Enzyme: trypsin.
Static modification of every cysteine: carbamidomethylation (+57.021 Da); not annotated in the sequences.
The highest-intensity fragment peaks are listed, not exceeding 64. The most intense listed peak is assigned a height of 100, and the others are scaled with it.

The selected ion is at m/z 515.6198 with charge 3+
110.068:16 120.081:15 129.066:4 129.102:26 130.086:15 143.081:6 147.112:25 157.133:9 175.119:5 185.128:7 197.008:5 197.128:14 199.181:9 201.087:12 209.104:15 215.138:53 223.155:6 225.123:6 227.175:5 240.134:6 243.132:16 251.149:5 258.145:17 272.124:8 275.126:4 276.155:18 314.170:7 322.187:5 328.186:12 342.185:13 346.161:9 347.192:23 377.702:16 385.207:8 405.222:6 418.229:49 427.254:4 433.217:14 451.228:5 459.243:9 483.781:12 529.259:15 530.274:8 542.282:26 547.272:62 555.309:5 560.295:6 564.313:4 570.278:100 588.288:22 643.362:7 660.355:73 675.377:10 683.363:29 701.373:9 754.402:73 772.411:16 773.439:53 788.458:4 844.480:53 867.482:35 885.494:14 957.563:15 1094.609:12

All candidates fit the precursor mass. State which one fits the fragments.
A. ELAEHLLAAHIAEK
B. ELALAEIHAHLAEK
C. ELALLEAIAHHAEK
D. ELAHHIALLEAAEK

D, peptide ELAHHIALLEAAEK. In terms of matched b and y ions, the counts are 5 for A, 6 for B, 6 for C and 17 for D.

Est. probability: 0.99
Fragment annotation:
y1	147.112
y2	276.155
y3	347.192
y4	418.229
y5	547.272
y6	660.355
y7	773.439
y8	844.480
y9	957.563
b2	243.132
b3	314.170
b4	451.228
b5	588.288
b6	701.373
b7	772.411
b8	885.494
b10^2	564.313
y1-18	129.102
y1-17	130.086
y2-18	258.145
y5-18	529.259
b2-18	225.123
b4-18	433.217
b5-18	570.278
b6-18	683.363
b6-18^2	342.185
b7-18	754.402
b7-18^2	377.702
b8-18	867.482
b10-18^2	555.309
a2	215.138
a5	560.295
internal AA	143.081
internal LA-28	157.133
internal LA	185.128
internal LL-28	199.181
internal EA	201.087
internal AH	209.104
internal HI-28	223.155
internal LL	227.175
internal HI	251.149
internal EAA	272.124
internal HH	275.126
internal LAH	322.187
internal AHH	346.161
internal LEAA	385.207
internal ALLE	427.254
internal LAHH	459.243